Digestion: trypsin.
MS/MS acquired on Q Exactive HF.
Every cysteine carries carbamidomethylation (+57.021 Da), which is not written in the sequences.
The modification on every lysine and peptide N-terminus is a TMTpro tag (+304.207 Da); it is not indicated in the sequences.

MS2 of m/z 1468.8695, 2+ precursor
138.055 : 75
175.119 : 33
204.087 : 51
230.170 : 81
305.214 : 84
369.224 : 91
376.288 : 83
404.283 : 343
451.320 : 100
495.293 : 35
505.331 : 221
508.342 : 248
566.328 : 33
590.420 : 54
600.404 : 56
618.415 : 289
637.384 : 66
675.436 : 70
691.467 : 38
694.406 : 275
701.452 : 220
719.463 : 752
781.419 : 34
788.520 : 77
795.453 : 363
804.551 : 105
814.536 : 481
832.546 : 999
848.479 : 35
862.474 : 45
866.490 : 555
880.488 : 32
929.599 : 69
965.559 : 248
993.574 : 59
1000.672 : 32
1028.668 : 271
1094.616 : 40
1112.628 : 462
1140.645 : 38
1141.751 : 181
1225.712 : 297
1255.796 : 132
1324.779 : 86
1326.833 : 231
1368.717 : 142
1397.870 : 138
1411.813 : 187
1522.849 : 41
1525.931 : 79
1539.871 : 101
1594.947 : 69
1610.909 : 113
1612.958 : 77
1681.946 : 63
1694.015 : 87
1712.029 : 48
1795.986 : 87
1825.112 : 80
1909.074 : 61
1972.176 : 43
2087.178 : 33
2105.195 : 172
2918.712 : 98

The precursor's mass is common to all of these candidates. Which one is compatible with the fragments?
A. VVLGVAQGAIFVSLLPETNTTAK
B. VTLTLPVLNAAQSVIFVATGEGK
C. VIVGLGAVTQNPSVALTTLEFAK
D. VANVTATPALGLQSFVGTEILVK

Candidate B.

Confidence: 99%
Fragment matches: 305.214 (intact tag), 376.288 (a1), 404.283 (b1), 451.320 (y1), 495.293 (int(PVLNA)), 505.331 (b2), 508.342 (y2), 566.328 (int(PVLNAA)), 590.420 (a3), 600.404 (b3-H2O), 618.415 (b3), 637.384 (y3), 691.467 (a4), 694.406 (y4), 701.452 (b4-H2O), 719.463 (b4), 795.453 (y5), 804.551 (a5), 814.536 (b5-H2O), 832.546 (b5), 848.479 (y6-H2O), 866.490 (y6), 929.599 (b6), 965.559 (y7), 1000.672 (a7), 1028.668 (b7), 1094.616 (y8-H2O), 1112.628 (y8), 1141.751 (b8), 1225.712 (y9), 1255.796 (b9), 1324.779 (y10), 1326.833 (b10), 1397.870 (b11), 1411.813 (y11), 1522.849 (y12-NH3), 1525.931 (b12), 1539.871 (y12), 1594.947 (b13-H2O), 1610.909 (y13), 1612.958 (b13), 1681.946 (y14), 1694.015 (b14-H2O), 1712.029 (b14), 1795.986 (y15), 1825.112 (b15), 1909.074 (y16), 1972.176 (b16), 2087.178 (y18-H2O), 2105.195 (y18)